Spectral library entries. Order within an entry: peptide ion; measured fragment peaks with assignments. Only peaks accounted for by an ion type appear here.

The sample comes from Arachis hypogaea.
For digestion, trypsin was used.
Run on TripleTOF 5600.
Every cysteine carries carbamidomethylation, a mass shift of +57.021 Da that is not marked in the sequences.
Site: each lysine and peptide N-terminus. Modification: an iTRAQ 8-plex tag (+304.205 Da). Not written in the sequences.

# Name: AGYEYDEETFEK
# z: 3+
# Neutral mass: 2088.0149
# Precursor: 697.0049
136.077 ... 857 <imm. Y>
305.210 ... 341 <intact tag>
376.244 ... 652 <b_1>
433.275 ... 195 <b_2>
451.316 ... 999 <y_1>
562.346 ... 180 <y_2-H2O>
568.335 ... 416 <a_3>
580.355 ... 440 <y_2>
596.326 ... 376 <b_3>
707.355 ... 192 <b_4-H2O>
725.372 ... 572 <b_4>
727.419 ... 276 <y_3>
828.486 ... 247 <y_4>
888.442 ... 312 <b_5>
1003.440 ... 259 <b_6>
1132.494 ... 297 <b_7>
1344.590 ... 104 <b_9-H2O>
How sure: secure

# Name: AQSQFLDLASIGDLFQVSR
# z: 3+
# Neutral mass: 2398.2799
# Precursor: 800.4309
175.122 ... 539 <y_1>
245.125 ... 307 <y_2-NH3>
262.155 ... 309 <y_2>
361.227 ... 203 <y_3>
376.243 ... 440 <b_1>
489.277 ... 204 <y_4>
504.307 ... 799 <b_2>
591.338 ... 227 <b_3>
636.343 ... 330 <y_5>
701.388 ... 202 <b_4-H2O>
719.398 ... 999 <b_4>
749.441 ... 771 <y_6>
864.447 ... 252 <y_7>
866.474 ... 748 <b_5>
904.467 ... 209 <y_8-NH3>
921.473 ... 385 <y_8>
979.532 ... 291 <b_6>
1094.584 ... 360 <b_7>
1121.577 ... 456 <y_10>
1207.659 ... 216 <b_8>
1347.736 ... 328 <b_10-H2O>
How sure: secure

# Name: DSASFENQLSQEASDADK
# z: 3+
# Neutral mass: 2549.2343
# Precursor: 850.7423
243.108 ... 205 <internal NQ>
420.238 ... 983 <b_1>
451.319 ... 867 <y_1>
489.271 ... 108 <b_2-H2O>
507.266 ... 335 <b_2>
550.312 ... 144 <a_3>
560.295 ... 177 <b_3-H2O>
566.345 ... 354 <y_2>
578.308 ... 757 <b_3>
637.374 ... 551 <y_3>
647.334 ... 254 <b_4-H2O>
665.351 ... 649 <b_4>
784.406 ... 210 <a_5>
794.410 ... 237 <b_5-H2O>
812.399 ... 725 <b_5>
839.432 ... 681 <y_5>
910.492 ... 312 <y_6>
913.451 ... 126 <a_6>
941.444 ... 999 <b_6>
1021.498 ... 118 <y_7-H2O>
1039.518 ... 135 <y_7>
1055.482 ... 501 <b_7>
1183.538 ... 363 <b_8>
1254.607 ... 154 <y_9>
1296.640 ... 220 <b_9>
How sure: secure